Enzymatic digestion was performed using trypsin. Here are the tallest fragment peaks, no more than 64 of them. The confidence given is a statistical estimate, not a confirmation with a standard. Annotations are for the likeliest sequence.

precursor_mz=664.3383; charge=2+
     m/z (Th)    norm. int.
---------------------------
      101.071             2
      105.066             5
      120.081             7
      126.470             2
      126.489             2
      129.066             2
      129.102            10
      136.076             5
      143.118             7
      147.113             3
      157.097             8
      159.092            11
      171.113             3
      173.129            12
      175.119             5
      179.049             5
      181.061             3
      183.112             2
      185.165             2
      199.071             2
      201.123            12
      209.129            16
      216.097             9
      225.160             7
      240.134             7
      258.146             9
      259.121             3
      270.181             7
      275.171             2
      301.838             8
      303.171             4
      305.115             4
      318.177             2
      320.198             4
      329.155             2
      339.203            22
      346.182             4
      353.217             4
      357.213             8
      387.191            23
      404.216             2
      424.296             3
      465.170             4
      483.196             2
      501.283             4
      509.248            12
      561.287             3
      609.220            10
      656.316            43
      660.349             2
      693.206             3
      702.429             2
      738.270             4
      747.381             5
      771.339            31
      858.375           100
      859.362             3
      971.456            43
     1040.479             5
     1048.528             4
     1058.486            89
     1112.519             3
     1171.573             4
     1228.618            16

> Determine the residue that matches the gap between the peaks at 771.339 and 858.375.
The gap is 87.036, which matches serine (S), residue mass 87.032.

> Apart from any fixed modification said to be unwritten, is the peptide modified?
No modifications to list.

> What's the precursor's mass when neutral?
1326.662 Da; that is (m/z − 1.00728) times 2.

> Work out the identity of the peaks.
- 175.12: y1
- 346.18: y3
- 509.25: y4
- 656.32: y5
- 771.34: y6
- 858.38: y7
- 971.46: y8
- 1058.49: y9
- 1171.57: y10
- 157.10: b2
- 270.18: b3
- 357.21: b4
- 329.16: y3-NH3
- 1040.48: y9-H2O
- 339.20: b4-H2O
- 129.10: a2
- 143.12: internal-GI-CO
- 171.11: internal-GI
- 173.13: internal-IS-CO
- 183.11: internal-IS-H2O
- 201.12: internal-IS
- 240.13: internal-GIS-H2O
- 258.15: internal-GIS
- 120.08: immonium F
- 136.08: immonium Y

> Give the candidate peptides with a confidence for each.
VGISLSDFYNGR, probability 0.99